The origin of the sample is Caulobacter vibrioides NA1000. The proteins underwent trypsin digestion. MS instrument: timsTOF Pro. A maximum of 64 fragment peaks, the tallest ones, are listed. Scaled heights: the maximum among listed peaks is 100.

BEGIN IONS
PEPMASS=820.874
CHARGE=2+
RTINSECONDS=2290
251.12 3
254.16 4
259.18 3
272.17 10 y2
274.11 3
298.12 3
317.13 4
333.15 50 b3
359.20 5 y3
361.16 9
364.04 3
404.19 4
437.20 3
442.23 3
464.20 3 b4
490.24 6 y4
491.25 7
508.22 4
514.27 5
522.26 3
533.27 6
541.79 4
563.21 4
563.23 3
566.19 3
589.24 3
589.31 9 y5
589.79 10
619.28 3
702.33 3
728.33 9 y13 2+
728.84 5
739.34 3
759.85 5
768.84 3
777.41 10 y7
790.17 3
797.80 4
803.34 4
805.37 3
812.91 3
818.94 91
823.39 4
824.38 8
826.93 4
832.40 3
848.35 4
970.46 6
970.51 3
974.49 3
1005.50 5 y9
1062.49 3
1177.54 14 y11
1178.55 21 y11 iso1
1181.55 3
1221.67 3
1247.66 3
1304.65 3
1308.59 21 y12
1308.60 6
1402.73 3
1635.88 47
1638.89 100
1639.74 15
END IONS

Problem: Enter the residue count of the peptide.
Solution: It has 15 residues.

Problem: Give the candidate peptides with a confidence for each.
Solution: NAFMN[Deamidated]GDISTVMSPR (98%)